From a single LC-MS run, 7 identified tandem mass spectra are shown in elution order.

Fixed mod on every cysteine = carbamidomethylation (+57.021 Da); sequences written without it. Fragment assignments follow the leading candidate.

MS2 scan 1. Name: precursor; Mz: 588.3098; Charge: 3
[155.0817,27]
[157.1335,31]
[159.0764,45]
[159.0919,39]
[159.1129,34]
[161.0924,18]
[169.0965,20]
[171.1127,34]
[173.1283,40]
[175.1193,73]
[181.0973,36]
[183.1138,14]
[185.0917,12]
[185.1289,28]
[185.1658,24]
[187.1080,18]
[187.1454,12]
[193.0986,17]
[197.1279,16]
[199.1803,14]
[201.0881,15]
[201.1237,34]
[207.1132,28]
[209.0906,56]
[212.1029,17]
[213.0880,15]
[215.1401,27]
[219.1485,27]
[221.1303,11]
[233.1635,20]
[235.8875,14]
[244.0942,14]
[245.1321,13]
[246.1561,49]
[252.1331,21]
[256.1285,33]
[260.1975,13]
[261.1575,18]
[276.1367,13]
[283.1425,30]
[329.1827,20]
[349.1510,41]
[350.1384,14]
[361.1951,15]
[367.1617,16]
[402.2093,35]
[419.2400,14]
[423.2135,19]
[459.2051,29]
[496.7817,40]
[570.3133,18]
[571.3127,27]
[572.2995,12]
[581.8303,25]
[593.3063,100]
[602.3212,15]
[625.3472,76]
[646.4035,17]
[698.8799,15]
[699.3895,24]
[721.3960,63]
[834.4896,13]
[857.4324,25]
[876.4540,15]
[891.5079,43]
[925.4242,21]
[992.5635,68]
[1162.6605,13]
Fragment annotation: y1 at 175.1193 | y5 at 593.3063 | y6 at 721.3960 | y7 at 834.4896 | y8 at 891.5079 | y9 at 992.5635 | y9^2 at 496.7817 | y11 at 1162.6605 | y11^2 at 581.8303 | y12^2 at 625.3472 | y13^2 at 698.8799 | b2 at 209.0906 | b4 at 367.1617 | b4-18 at 349.1510 | b4-17 at 350.1384 | a2 at 181.0973 | a3 at 252.1331 | internal-PAS at 256.1285 | internal-GITG at 329.1827
Top hit: [Gln->pyro-Glu]-QPASFSGITGIKPTYGR
Match confidence: very high, 99%
Other contenders: n/a
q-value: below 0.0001

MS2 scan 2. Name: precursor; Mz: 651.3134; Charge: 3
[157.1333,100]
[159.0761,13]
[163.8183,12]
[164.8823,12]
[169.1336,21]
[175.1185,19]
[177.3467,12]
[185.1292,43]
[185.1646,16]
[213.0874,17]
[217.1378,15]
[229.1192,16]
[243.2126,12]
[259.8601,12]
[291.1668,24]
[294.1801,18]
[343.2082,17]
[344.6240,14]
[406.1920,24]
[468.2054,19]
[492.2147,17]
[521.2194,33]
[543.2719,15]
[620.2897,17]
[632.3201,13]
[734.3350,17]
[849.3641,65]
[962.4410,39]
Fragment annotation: y3 at 291.1668 | y4 at 406.1920 | y5 at 521.2194 | y6 at 620.2897 | y7 at 734.3350 | y8 at 849.3641 | y9 at 962.4410 | b2 at 185.1292 | a2 at 157.1333 | internal-GT at 159.0761 | internal-LD at 229.1192
Top hit: AIAGTFDTNVLDNVDDSGK
Match confidence: high, 90%
Other contenders: n/a
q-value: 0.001

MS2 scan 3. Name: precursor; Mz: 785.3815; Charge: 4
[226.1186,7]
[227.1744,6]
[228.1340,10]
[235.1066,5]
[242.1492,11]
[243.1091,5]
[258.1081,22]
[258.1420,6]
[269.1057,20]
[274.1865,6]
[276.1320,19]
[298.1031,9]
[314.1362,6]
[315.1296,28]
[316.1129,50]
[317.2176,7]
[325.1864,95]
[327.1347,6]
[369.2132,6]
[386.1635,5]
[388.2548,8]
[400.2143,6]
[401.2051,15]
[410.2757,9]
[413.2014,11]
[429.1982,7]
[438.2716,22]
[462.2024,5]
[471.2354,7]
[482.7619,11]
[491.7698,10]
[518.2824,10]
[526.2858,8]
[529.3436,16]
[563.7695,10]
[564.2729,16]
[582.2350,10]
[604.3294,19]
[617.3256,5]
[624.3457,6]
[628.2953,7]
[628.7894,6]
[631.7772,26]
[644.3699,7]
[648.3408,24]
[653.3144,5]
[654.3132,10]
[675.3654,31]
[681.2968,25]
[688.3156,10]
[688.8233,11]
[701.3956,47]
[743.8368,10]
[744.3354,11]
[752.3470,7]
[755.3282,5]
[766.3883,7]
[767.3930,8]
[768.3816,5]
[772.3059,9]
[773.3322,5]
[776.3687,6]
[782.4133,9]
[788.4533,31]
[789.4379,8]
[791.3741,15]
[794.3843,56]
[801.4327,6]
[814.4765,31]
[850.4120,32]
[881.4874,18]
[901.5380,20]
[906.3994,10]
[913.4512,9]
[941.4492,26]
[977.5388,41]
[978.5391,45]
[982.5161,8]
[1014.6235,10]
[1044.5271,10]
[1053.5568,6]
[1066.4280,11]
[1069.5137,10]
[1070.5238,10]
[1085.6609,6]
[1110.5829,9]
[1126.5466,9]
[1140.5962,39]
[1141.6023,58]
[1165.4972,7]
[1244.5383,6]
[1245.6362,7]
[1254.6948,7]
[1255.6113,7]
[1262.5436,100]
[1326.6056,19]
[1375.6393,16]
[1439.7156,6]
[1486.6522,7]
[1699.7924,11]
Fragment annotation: y6 at 654.3132 | y7 at 791.3741 | y8 at 906.3994 | y9 at 1066.4280 | y10 at 1165.4972 | y11 at 1262.5436 | y11^2 at 631.7772 | y12 at 1375.6393 | y12^2 at 688.3156 | y13^2 at 752.3470 | y15 at 1699.7924 | y15^2 at 850.4120 | b2 at 269.1057 | b5 at 582.2350 | b6 at 681.2968 | b7 at 794.3843 | b8 at 941.4492 | b8^2 at 471.2354 | b9 at 1069.5137 | b10 at 1126.5466 | b10^2 at 563.7695 | b11^2 at 628.2953 | b12 at 1326.6056 | b13 at 1439.7156 | y2-18 at 258.1420 | y11-18 at 1244.5383 | y13-17 at 1486.6522 | y13-17^2 at 743.8368 | b7-18 at 776.3687 | a7 at 766.3883 | internal-GEA at 258.1081 | internal-PSE at 314.1362 | internal-QGE at 315.1296 | internal-PVQ at 325.1864 | internal-PSEV at 413.2014 | internal-IPVQ at 438.2716 | internal-FQGE at 462.2024 | internal-PSEVL at 526.2858 | internal-PVCDHY at 772.3059 | y12^2 M+1 at 688.8233 | y13-17^2 M+1 at 744.3354 | b9 M+1 at 1070.5238
Top hit: MHPSEVLFQGEAIPVQLPVCDHYAGSEK
Match confidence: very high, 99%
Other contenders: n/a
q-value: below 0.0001

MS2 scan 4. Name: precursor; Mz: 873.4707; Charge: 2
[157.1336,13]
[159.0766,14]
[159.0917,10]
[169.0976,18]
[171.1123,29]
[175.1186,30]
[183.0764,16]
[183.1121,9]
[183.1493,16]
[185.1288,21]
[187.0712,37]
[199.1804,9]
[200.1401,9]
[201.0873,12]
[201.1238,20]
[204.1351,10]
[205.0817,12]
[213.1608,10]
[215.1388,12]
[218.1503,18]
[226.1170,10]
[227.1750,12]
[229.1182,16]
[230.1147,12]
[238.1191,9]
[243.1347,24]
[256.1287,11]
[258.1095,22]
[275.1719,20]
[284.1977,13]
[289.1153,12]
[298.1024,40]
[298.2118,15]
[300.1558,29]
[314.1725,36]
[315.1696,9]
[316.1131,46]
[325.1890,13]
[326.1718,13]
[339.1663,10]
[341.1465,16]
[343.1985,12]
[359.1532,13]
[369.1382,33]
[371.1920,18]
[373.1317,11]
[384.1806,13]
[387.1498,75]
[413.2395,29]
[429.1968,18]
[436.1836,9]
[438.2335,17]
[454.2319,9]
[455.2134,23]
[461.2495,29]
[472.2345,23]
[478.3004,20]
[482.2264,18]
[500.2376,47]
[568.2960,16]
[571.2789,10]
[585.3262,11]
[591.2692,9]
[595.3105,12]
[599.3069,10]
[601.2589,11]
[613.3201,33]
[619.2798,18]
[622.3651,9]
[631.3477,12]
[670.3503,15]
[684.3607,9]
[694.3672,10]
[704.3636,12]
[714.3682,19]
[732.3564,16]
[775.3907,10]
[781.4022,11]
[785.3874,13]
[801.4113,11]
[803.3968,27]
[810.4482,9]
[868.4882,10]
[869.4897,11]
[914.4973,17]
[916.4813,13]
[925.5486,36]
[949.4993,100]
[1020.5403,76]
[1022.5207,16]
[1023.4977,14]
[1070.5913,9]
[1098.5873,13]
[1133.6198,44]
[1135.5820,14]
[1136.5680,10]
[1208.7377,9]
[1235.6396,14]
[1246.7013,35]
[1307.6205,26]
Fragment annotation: y2 at 218.1503 | y4 at 478.3004 | y6 at 694.3672 | y7 at 781.4022 | y9 at 949.4993 | y10 at 1020.5403 | y11 at 1133.6198 | y12 at 1246.7013 | b2 at 201.0873 | b3 at 316.1131 | b4 at 387.1498 | b5 at 500.2376 | b6 at 613.3201 | y2-18 at 200.1401 | y2-17 at 201.1238 | b2-18 at 183.0764 | b3-18 at 298.1024 | b4-18 at 369.1382 | b5-18 at 482.2264 | b6-18 at 595.3105 | b12-18 at 1135.5820 | a4 at 359.1532 | a6 at 585.3262 | internal-PAS-18 at 238.1191 | internal-PAS at 256.1287 | internal-ADA at 258.1095 | internal-AIL at 298.2118 | internal-DAI at 300.1558 | internal-ADAI at 371.1920 | internal-DAIL at 413.2395
Top hit: EADAILIAPASTDFLAK
Match confidence: very high, 99%
Other contenders: n/a
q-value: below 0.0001

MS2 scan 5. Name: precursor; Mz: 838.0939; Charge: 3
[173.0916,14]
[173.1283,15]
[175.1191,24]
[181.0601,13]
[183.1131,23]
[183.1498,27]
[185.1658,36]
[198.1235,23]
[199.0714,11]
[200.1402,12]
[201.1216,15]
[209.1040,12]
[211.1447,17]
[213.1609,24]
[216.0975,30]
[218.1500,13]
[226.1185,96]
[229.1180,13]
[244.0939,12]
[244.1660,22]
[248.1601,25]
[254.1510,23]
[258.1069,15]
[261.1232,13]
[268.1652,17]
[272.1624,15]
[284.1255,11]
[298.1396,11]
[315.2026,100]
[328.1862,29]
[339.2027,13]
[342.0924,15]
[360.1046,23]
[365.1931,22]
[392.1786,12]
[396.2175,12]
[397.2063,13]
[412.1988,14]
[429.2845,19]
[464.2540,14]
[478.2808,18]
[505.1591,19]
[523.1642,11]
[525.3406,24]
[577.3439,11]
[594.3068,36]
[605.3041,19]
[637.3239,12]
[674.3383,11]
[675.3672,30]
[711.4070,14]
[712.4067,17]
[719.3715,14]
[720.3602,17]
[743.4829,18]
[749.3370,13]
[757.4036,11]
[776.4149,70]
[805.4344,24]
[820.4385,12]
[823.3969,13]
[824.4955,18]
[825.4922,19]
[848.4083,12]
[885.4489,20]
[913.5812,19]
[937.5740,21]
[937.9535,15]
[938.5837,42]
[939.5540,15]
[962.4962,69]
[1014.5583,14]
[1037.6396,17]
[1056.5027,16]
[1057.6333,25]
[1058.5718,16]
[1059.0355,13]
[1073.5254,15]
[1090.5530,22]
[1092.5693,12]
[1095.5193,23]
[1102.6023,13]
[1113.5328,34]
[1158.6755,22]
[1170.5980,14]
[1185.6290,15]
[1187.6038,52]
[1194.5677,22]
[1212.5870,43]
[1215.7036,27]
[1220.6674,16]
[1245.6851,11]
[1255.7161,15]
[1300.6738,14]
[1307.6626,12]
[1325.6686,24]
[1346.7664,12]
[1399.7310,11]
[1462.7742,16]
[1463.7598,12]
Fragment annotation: y2 at 248.1601 | y6 at 675.3672 | y7 at 776.4149 | y8 at 962.4962 | y9 at 1090.5530 | y10 at 1187.6038 | y10^2 at 594.3068 | y11 at 1300.6738 | b3 at 360.1046 | b4 at 523.1642 | b6 at 749.3370 | b7 at 848.4083 | b9 at 1056.5027 | b10 at 1113.5328 | b11 at 1212.5870 | b12 at 1325.6686 | y9-17 at 1073.5254 | b3-18 at 342.0924 | b4-18 at 505.1591 | b10-18 at 1095.5193 | b11-18 at 1194.5677 | b12-18 at 1307.6626 | internal-LPQ at 339.2027 | internal-VHAG at 365.1931 | internal-DYL at 392.1786 | internal-PQW at 412.1988
Top hit: EDDYLIVHAGVLPQWTAEQVTK
Match confidence: very high, 99%
Other contenders: n/a
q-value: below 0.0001
Likely co-fragmented peptide: VLDMGTGSGILAVTIAR (2+, m/z 837.46): y1 at 175.1191 | b2 at 213.1609 | b3 at 328.1862 | y7 at 743.4829 | y9 at 913.5812 | y11 at 1057.6333 | y13 at 1215.7036

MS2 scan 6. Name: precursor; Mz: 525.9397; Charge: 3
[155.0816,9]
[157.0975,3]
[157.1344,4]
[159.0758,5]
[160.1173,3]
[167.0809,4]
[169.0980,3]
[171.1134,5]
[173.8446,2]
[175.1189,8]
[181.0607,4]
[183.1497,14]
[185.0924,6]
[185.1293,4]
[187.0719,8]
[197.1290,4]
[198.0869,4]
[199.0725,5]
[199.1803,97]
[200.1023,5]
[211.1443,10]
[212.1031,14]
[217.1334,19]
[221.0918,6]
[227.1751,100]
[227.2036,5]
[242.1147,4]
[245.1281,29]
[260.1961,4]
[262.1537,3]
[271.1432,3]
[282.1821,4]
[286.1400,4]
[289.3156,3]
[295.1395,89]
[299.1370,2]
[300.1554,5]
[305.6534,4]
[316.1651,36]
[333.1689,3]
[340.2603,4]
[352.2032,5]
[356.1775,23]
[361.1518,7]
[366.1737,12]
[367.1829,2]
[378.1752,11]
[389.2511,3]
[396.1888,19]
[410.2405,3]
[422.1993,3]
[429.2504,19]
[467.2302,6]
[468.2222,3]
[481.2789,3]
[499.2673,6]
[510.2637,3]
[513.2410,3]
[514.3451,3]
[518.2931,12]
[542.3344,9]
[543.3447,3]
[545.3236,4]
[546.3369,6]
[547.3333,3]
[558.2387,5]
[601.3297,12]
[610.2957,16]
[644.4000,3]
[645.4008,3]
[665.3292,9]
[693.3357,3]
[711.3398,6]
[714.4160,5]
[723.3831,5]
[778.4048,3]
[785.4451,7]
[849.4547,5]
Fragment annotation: y1 at 175.1189 | y3 at 389.2511 | y4 at 518.2931 | y5 at 665.3292 | y5^2 at 333.1689 | y7 at 849.4547 | y5-64 at 601.3297 | y6-64 at 714.4160 | b2-18 at 199.0725
Top hit: ESTPLAQALM[Oxidation]EITR
Match confidence: high, 90%
Other contenders: n/a
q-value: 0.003

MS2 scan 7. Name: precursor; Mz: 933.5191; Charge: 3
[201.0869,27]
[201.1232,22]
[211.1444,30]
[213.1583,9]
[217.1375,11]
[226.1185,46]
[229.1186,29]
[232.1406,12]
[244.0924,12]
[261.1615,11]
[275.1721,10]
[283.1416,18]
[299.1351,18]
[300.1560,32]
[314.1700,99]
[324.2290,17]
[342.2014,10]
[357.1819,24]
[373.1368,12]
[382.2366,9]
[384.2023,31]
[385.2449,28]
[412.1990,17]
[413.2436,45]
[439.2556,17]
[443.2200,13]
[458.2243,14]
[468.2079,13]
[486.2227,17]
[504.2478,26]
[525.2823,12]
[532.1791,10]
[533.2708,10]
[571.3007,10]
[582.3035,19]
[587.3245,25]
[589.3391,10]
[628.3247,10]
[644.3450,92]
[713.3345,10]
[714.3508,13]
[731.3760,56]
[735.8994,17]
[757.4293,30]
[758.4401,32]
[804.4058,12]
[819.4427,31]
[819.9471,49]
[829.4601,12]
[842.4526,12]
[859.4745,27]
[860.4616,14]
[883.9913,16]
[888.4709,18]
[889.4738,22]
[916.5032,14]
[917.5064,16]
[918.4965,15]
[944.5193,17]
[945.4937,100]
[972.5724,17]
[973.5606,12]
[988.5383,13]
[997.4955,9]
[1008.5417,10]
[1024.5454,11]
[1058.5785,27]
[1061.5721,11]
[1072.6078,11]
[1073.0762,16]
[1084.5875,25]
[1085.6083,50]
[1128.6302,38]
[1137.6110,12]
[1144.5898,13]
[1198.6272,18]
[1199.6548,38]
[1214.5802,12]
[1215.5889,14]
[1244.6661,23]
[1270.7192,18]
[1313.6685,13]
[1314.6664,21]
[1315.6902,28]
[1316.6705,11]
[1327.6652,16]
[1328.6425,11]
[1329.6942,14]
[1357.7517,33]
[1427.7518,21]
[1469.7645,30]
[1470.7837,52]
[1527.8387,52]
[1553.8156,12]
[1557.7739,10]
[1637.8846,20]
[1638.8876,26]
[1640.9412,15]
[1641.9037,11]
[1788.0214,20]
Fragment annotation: y2 at 275.1721 | y6 at 731.3760 | y7 at 859.4745 | y8 at 972.5724 | y10 at 1128.6302 | y12 at 1270.7192 | y13 at 1357.7517 | y15 at 1527.8387 | y16 at 1640.9412 | y17 at 1788.0214 | y21^2 at 1072.6078 | b3 at 314.1700 | b4 at 413.2436 | y6-17 at 714.3508 | y6-18^2 at 357.1819 | y7-17 at 842.4526 | a4 at 385.2449 | internal-GAD at 244.0924 | internal-AEV at 300.1560 | internal-EVI at 342.2014 | internal-EGAD at 373.1368
Top hit: LAEVIEGADIFLGLSAAGVLKPEMVQK
Match confidence: very high, 99%
Other contenders: n/a
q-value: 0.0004
Likely co-fragmented peptide: AEFGVNSPNSPILPGAWLGMLGGGQLGR (3+, m/z 932.48): b2 at 201.0869 | y2 at 232.1406 | b5 at 504.2478 | y6 at 587.3245 | y7 at 644.3450 | y8 at 757.4293 | y9 at 888.4709 | y10 at 945.4937 | y11 at 1058.5785 | y12 at 1244.6661 | y13 at 1315.6902 | y15 at 1469.7645

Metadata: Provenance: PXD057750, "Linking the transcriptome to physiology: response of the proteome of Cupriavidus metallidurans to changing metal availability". The sample comes from Cupriavidus metallidurans CH34. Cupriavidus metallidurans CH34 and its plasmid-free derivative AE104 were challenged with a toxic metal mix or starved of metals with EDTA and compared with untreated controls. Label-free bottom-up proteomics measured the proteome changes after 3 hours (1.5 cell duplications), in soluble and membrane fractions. Ultrasonication, ultracentrifugation into soluble and membrane fractions, SP3 digestion with trypsin/Lys-C, C18 cleanup; 180 min nanoLC gradient, Orbitrap Exploris 480 with FAIMS, label-free. Conditions of this sample: medium: Tris-buffered mineral salt medium with sodium gluconate. Peptides were produced with trypsin as the protease. Mass spectrometer: Orbitrap Exploris 480. Fragmentation method: HCD.